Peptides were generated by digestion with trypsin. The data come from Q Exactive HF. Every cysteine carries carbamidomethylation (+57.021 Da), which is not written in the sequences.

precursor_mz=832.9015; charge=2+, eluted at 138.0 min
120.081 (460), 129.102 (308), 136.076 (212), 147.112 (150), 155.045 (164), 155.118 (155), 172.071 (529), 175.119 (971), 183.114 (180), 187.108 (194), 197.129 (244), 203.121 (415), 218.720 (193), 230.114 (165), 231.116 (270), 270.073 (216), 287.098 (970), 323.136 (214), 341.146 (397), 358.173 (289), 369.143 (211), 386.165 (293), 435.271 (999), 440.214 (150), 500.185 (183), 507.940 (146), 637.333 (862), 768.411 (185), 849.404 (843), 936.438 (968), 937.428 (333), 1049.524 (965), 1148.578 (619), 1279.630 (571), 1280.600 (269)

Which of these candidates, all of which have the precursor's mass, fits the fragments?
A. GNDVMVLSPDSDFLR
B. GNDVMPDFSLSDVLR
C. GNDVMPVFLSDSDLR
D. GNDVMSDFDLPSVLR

Selected: A, GNDVMVLSPDSDFLR. The b and y ions that match come to 11 for A, 6 for B, 6 for C and 6 for D.

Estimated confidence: 0.99
Fragment annotation:
120.081,immonium F
155.045,b2-NH3
172.071,b2
175.119,y1
203.121,internal VM-CO
231.116,internal VM
270.073,b3-NH3
287.098,b3
358.173,a4
369.143,b4-NH3
386.165,b4
435.271,y3
500.185,b5-NH3
637.333,y5
849.404,y7
936.438,y8
1049.524,y9
1148.578,y10
1279.630,y11